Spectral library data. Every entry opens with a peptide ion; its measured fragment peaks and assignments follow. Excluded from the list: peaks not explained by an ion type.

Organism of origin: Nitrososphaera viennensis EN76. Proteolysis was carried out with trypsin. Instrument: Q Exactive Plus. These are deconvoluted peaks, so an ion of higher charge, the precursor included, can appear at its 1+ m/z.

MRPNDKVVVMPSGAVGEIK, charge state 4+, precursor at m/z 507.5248
> ion 147.113: 535 "y1"
> ion 157.097: 130 "VG internal"
> ion 171.149: 268 "VV-CO internal"
> ion 199.144: 302 "VV internal"
> ion 224.102: 78 "PSG-H2O internal"
> ion 228.134: 102 "GAV internal"
> ion 242.113: 40 "PSG internal"
> ion 242.188: 40 "y2-H2O"
> ion 260.197: 750 "y2"
> ion 271.123: 452 "b2-NH3"
> ion 286.139: 267 "VGE internal"
> ion 288.149: 560 "b2"
> ion 313.150: 72 "PSGA internal"
> ion 389.242: 40 "y3"
> ion 429.241: 342 "y9²⁺"
> ion 446.260: 999 "y4"
> ion 545.329: 687 "y5"
> ion 614.270: 355 "b5"
> ion 616.365: 67 "y6"
> ion 673.387: 721 "y7"
> ion 742.372: 220 "b6"
> ion 760.418: 816 "y8"
> ion 823.425: 259 "b7-H2O"
> ion 839.465: 213 "y9-H2O"
> ion 841.440: 483 "b7"
> ion 857.470: 466 "y9"
> ion 940.505: 608 "b8"
> ion 1011.575: 657 "a9"
> ion 1039.573: 341 "b9"
> ion 1170.610: 128 "b10"
Confidence in the match: almost certain, 99%